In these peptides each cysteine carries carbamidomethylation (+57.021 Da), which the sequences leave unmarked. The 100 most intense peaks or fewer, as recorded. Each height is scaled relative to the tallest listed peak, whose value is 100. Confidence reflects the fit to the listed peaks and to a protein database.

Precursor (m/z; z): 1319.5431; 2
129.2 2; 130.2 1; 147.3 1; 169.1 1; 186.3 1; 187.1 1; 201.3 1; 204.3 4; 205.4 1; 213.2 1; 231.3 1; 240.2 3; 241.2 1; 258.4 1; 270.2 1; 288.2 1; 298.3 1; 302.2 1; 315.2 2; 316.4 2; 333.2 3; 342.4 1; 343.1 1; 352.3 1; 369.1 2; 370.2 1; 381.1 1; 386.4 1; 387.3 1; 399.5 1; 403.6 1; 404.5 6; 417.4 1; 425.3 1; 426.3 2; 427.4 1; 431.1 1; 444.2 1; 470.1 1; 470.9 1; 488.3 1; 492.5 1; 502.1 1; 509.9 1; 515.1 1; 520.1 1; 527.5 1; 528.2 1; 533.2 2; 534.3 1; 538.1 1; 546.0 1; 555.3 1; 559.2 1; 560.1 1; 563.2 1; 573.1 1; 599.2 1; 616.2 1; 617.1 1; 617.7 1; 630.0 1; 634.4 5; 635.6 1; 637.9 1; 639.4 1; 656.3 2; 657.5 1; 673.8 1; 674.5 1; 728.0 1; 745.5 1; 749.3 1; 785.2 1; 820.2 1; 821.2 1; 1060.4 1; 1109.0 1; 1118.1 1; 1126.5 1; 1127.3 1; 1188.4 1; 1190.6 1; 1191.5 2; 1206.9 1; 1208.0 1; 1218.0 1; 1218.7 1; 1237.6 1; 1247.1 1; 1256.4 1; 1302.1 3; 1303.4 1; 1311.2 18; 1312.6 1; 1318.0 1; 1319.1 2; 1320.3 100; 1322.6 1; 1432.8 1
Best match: EQEGETEAEGKEDEQEGETEAEGK [firm, 99%]
Modified residues: none | Theoretical neutral mass: 2637.0686 Da | Explained intensity: 20% | Bond coverage: 10 of 23 | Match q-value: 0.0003 | Species: Mus musculus | Stretches of unproven order: E1-Q2, E3-G4, E5-T6, E7-E16, G17-E18
Peak labels: 129.2 [y_1-H2O] | 147.3 [y_1] | 186.3 [y_2-H2O] | 204.3 [y_2] | 240.2 [b_2-H2O] | 258.4 [b_2] | 315.2 [y_3-H2O] | 333.2 [y_3] | 369.1 [b_3-H2O] | 386.4 [y_4-H2O] | 404.5 [y_4] | 426.3 [b_4-H2O] | 427.4 [b_4-H2O+i] | 444.2 [b_4] | 533.2 [y_5] | 534.3 [y_5+i] | 555.3 [b_5-H2O] | 634.4 [y_6] | 656.3 [b_6-H2O] | 657.5 [b_6-H2O+i] | 674.5 [b_6] | 745.5 [y_7-H2O] | 785.2 [b_7-H2O] | 820.2 [y_8] | 821.2 [y_8+i]

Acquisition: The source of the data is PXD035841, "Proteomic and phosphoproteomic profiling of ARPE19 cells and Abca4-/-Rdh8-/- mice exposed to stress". Species in the dataset: Homo sapiens and Mus musculus. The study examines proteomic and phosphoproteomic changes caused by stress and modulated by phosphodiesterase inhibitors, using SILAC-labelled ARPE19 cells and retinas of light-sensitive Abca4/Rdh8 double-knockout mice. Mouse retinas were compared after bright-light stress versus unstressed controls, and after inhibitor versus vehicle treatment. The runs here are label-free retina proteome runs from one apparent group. Peptides were generated by digestion with trypsin. Acquisition details: instrument Orbitrap Fusion Lumos, fragmentation HCD. MS2 resolution: low (0.5 m/z tolerance).